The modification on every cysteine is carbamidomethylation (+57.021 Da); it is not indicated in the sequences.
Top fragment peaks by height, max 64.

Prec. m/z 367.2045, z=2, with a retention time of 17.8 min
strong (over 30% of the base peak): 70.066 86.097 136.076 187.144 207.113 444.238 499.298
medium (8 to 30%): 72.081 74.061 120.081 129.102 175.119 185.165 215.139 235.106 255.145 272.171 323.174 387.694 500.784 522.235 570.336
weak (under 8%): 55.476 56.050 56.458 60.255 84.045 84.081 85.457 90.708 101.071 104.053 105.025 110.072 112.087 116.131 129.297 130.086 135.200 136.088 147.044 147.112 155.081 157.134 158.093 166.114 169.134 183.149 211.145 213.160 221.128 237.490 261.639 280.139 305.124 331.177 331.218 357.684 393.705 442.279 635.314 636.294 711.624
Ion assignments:
175.119	y1 +R
272.171	y2 +P
442.279	y4 +GI
499.298	y5 +G
570.336	y6 +A
235.106	b2 +YA
158.093	y1-NH3
255.145	y2-NH3
207.113	a2
183.149	internal IP-CO
211.145	internal IP
70.066	imm(P)
86.097	imm(L/I)
112.087	imm(R-NH3)
136.076	imm(Y)
Candidate sequences:
1) YAGGIPR: confident, 98%
Modifications: none
Elemental formula: C33H52N10O9
Cleavages seen: 5 of 6
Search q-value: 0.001
Species: Psylliodes chrysocephalus
Measured neutral mass: 732.394 Da
Residues the ladder does not order: G4-I5

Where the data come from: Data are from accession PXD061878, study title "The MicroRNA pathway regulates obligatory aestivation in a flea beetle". The sample was taken from Psylliodes chrysocephalus. Conditions of this sample: material: whole body, adult females (pool of 4). Peptides were generated by digestion with trypsin. Peptides were fragmented with HCD and the spectra were recorded on Q Exactive.